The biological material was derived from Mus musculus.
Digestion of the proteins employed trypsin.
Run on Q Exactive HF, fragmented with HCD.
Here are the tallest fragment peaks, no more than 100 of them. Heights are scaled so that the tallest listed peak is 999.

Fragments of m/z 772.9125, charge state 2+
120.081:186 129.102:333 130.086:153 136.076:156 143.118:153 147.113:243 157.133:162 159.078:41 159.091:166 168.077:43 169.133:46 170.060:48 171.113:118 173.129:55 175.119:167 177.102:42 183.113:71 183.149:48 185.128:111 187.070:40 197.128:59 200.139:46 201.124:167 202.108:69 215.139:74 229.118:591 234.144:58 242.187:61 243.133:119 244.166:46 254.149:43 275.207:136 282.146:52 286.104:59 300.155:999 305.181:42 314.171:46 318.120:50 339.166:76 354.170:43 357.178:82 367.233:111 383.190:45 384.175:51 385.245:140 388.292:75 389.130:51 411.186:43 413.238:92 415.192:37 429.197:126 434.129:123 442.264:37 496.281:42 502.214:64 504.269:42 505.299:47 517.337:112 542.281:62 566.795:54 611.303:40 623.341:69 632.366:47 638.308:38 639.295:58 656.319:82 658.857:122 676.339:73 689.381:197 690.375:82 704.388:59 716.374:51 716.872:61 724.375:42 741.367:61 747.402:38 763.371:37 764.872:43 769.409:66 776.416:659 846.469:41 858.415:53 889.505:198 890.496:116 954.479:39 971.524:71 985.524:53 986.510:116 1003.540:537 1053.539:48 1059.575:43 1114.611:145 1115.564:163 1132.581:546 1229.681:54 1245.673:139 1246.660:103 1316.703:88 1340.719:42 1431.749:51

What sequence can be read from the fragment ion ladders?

A precursor at m/z 772.9125 with charge 2+ means a neutral mass of 1543.810 Da.

y series | from C-terminus | start H2O + H+ (19.018):
y1 147.113: +128.095 = K
y2 275.207: +128.094 = K
y3 388.292: +113.085 = L/I
y4 517.337: +129.045 = E
y5 632.366: +115.029 = D
y6 689.381: +57.015 = G
y7 776.416: +87.035 = S
y8 889.505: +113.089 = L/I
y9 1003.540: +114.035 = N
y10 1132.581: +129.041 = E
y11 1245.673: +113.092 = L/I
y12 1316.703: +71.030 = A
y13 1431.749: +115.046 = D
Step from the last y ion to MH+: 113.07 = L/I

Stepping through the b ions from the N-terminus, beginning from a proton (1.007):
b2 229.118: +228.111 = tentatively D + L/I, or E + V, or M + P, order unknown
b3 300.155: +71.037 = A
b4 413.238: +113.083 = L/I
b5 542.281: +129.043 = E
b6 656.319: +114.038 = N
b7 769.409: +113.090 = L/I

Answer: the peptide is LDALENLSGDELKK, with calculated mass 1543.809 Da. Note that the steps do not separate L from I.

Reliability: 99%
Ions assigned: 129.102 (y1-H2O), 130.086 (y1-NH3), 147.113 (y1), 157.133 (int(AL-CO)), 185.128 (int(AL)), 187.070 (int(DA)), 201.124 (a2), 215.139 (int(LE-CO)), 229.118 (b2), 242.187 (int(LK)), 243.133 (int(LE)), 275.207 (y2), 282.146 (b3-H2O), 300.155 (b3), 314.171 (int(ALE)), 339.166 (int(LEN-H2O)), 357.178 (int(LEN)), 385.245 (a4), 388.292 (y3), 389.130 (int(SGDE)), 413.238 (b4), 429.197 (int(DALE)), 517.337 (y4), 542.281 (b5), 566.795 (y10^2+), 623.341 (y11^2+), 632.366 (y5), 638.308 (b6-H2O), 639.295 (b6-NH3), 656.319 (b6), 658.857 (y12^2+), 689.381 (y6), 716.374 (y13^2+), 716.872 (y13^2+ isotope), 769.409 (b7), 776.416 (y7), 889.505 (y8), 985.524 (y9-H2O), 986.510 (y9-NH3), 1003.540 (y9), 1115.564 (y10-NH3), 1132.581 (y10), 1245.673 (y11), 1316.703 (y12), 1431.749 (y13)